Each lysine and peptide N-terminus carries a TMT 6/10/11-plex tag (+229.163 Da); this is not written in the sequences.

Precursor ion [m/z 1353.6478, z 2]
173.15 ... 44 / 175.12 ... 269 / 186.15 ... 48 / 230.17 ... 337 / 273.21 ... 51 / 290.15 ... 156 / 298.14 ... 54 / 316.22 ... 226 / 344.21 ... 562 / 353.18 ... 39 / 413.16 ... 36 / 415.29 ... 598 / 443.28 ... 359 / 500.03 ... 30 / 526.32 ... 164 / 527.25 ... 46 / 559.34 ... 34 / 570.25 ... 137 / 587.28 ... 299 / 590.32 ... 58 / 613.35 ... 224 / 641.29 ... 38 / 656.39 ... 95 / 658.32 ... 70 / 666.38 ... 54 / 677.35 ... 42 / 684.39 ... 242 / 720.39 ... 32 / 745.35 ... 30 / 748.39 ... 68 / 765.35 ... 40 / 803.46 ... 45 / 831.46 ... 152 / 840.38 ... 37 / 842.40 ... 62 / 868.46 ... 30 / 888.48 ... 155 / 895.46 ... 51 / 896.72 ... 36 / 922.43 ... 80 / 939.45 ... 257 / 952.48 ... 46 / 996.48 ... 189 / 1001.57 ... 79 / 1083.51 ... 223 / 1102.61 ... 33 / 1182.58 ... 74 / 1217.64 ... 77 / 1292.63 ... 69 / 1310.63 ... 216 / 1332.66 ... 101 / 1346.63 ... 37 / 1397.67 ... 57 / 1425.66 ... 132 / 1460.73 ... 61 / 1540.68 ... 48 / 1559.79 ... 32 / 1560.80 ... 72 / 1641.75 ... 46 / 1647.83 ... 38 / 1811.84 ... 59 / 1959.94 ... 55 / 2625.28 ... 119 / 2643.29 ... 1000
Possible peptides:
* NVM(+15.99)SAFGLTDDQVSGPPSAPAEDR: almost certain
Mods: oxidation on M3; Calculated mass: 2705.2806 Da; Error: +0.2 ppm; Cleavages seen: 21 of 23; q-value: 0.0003; Order not shown by the fragments: P20-E22
Peaks accounted for:
  175.12 y1
  290.15 y2
  587.28 y5
  658.32 y6
  745.35 y7
  842.40 y8
  939.45 y9
  996.48 y10
  1083.51 y11
  1182.58 y12
  1310.63 y13
  1425.66 y14
  1540.68 y15
  1641.75 y16
  1811.84 y18
  344.21 b1
  443.28 b2
  590.32 b3
  677.35 b4
  748.39 b5
  895.46 b6
  952.48 b7
  570.25 y5-NH3
  641.29 y6-NH3
  922.43 y9-NH3
  1292.63 y13-H2O
  526.32 b3-CH4SO
  613.35 b4-CH4SO
  684.39 b5-CH4SO
  831.46 b6-CH4SO
  888.48 b7-CH4SO
  1001.57 b8-CH4SO
  1102.61 b9-CH4SO
  1217.64 b10-CH4SO
  1332.66 b11-CH4SO
  1460.73 b12-CH4SO
  1559.79 b13-CH4SO
  316.22 a1
  415.29 a2
  720.39 a5
  298.14 PAE internal
  353.18 PPSA internal
  413.16 PAED internal
  230.17 cleaved tag

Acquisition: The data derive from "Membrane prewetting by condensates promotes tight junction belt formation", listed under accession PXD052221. The sample under study is from Canis lupus familiaris. Recorded for this sample: strain: MDCK-II. Digested with trypsin. Note that the instrument was Orbitrap Fusion Lumos.